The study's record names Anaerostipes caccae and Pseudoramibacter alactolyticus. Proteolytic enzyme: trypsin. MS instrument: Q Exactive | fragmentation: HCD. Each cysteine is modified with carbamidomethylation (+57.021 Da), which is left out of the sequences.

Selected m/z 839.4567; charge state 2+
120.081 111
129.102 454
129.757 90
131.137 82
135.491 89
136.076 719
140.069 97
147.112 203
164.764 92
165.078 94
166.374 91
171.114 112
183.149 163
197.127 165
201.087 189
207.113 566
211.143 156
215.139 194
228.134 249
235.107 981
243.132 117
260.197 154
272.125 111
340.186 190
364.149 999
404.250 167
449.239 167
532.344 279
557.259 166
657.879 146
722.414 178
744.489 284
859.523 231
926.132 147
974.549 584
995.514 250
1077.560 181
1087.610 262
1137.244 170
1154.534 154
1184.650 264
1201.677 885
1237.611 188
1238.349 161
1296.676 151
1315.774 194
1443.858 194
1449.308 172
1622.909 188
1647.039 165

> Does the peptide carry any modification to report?
No.

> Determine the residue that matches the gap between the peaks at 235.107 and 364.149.
A gap of 129.042 fits glutamate (E), residue mass 129.043.

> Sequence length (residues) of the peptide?
It contains 15 residues.

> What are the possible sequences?
  YAEINLDDVLKGTVK (99%)

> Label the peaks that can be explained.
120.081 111 ?
129.102 454 y1-H2O
129.757 90 ?
131.137 82 ?
135.491 89 ?
136.076 719 imm Y
140.069 97 ?
147.112 203 y1
164.764 92 ?
165.078 94 ?
166.374 91 ?
171.114 112 ?
183.149 163 ?
197.127 165 ?
201.087 189 int AE
207.113 566 a2
211.143 156 ?
215.139 194 int EI-CO
228.134 249 int IN
235.107 981 b2
243.132 117 int EI
260.197 154 ?
272.125 111 ?
340.186 190 ?
364.149 999 b3
404.250 167 y4
449.239 167 ?
532.344 279 y5
557.259 166 ?
657.879 146 y12^2
722.414 178 ?
744.489 284 y7
859.523 231 y8
926.132 147 ?
974.549 584 y9
995.514 250 ?
1077.560 181 ?
1087.610 262 ?
1137.244 170 ?
1154.534 154 ?
1184.650 264 y11-NH3
1201.677 885 y11
1237.611 188 ?
1238.349 161 ?
1296.676 151 ?
1315.774 194 ?
1443.858 194 ?
1449.308 172 ?
1622.909 188 ?
1647.039 165 ?

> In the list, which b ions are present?
b2 and b3.

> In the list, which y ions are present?
y1, y4, y5, y7, y8, y9, y11 and y12.

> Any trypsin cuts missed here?
Number missed: 1, directly after K11.